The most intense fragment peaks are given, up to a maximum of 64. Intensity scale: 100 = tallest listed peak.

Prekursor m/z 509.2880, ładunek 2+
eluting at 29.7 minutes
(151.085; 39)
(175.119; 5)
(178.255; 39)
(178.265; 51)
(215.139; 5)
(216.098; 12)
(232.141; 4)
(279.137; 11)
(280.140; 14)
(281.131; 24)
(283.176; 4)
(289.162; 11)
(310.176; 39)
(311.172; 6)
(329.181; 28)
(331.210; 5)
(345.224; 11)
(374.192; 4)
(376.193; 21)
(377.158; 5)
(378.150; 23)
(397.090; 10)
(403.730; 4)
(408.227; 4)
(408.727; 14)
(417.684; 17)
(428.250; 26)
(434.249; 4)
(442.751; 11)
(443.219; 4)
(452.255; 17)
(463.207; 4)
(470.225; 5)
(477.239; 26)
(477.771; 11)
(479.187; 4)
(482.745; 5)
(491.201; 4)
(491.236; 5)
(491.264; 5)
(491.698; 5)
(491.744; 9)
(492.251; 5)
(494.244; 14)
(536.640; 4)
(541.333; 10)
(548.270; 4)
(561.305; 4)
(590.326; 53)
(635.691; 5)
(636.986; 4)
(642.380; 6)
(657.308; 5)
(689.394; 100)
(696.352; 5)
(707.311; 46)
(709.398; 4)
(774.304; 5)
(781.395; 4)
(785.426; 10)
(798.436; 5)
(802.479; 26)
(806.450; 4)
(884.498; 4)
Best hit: NTIVITSNR (99%)
PTMs: none
Molecular formula: C42H76N14O15
Monoisotopic mass: 1016.5615 Da
Source protein: Protein SCAI (SCAI, Q8N9R8)
Location: 247-255
Taxon: Homo sapiens
Measured neutral mass: 1016.561 Da
Stretches of unproven order: N1-T2
Explained peaks: y1+ = 175.119 | b2+ = 216.098 | y2+ = 289.162 | b3-H2O+ = 311.172 | b3+ = 329.181 | y3+ = 376.193 | b4+ = 428.250 | y4+ = 477.239 | b5+ = 541.333 | y5+ = 590.326 | b6+ = 642.380 | y6+ = 689.394 | y7+ = 802.479

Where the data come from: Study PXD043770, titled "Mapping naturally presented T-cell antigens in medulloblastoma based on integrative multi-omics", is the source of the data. Organism: Homo sapiens. Sample conditions: material: brain tumor tissue; clinical group: medulloblastoma; extract: HLA class I immunoprecipitation (W6/32). These peptides were analyzed without prior protease digestion. Spectra were acquired by CID fragmentation; the instrument was Orbitrap Fusion Lumos.